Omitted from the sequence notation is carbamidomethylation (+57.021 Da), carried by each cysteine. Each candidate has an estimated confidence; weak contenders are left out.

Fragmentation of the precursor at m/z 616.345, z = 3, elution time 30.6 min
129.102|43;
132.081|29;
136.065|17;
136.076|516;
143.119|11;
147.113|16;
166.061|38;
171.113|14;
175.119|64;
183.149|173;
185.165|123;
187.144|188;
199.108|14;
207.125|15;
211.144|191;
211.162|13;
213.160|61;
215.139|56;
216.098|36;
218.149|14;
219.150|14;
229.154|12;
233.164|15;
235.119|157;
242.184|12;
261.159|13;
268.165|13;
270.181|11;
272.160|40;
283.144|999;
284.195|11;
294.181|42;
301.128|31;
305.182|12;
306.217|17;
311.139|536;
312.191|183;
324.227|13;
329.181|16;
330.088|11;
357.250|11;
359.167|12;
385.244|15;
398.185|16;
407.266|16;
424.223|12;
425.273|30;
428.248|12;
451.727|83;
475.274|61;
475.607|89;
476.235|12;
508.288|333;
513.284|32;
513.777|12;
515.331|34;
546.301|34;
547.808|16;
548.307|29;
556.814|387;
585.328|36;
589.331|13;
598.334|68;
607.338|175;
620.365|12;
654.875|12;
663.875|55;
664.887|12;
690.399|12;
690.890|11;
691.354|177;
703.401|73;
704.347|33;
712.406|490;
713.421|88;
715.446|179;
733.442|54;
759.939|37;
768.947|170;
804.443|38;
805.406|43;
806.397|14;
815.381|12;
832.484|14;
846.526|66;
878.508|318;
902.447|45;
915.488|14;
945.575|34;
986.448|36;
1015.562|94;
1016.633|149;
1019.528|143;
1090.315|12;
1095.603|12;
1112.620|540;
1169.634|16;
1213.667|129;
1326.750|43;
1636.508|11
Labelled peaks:
imm(Y) 136.076
int. TP-CO 171.113
y1 175.119
int. LP-CO 183.149
int. VI-CO 185.165
int. TP 199.108
int. PH-CO 207.125
int. LP 211.144
int. VI 213.160
int. FL-CO 233.164
int. PH 235.119
int. FL 261.159
a2 283.144
int. PIT-H2O 294.181
int. HY 301.128
b2 311.139
int. PIT 312.191
int. LPI 324.227
int. VTQ 329.181
int. PHY 398.185
b3 424.223
int. LPIT 425.273
int. VTQV 428.248
y12 3+ 475.274
y12 3+ isotope 475.607
y8 2+ 508.288
y4 515.331
int. PITPH 546.301
y9-H2O 2+ 547.808
y9 2+ 556.814
y10-H2O 2+ 598.334
y10 2+ 607.338
y11-H2O 2+ 654.875
y11 2+ 663.875
y12-H2O 2+ 703.401
y12 2+ 712.406
y6 715.446
y13-H2O 2+ 759.939
y13 2+ 768.947
y7 878.508
y8 1015.562
y9-NH3 1095.603
y9 1112.620
y10 1213.667
y11 1326.750
Assignment: YFLPITPHYVTQVIR (99%)
Backbone bonds with an ion: 10 of 14; Observed mass: 1846.013 Da; Residues whose order the peaks leave open: Y1-F2, V10-T11, Q12-I14
Likely interfering peptide: TIGILITTIASK (2+, m/z 615.89): y1 147.113, b2 215.139, b3 272.160, y3 305.182, b4 385.244, y6 620.365, y7 733.442, y8 846.526, y10 1016.633

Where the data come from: Sample species: Homo sapiens. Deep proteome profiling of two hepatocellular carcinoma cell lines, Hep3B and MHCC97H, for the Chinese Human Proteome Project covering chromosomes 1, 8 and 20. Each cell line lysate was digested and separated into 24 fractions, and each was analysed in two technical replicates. Experimental condition: run type: fraction series; strain: Hep3B; material: cells; health: hepatocellular carcinoma; method: Q Exactive, data-dependent LC-MS/MS; fraction: fraction 21. Fragmentation = HCD.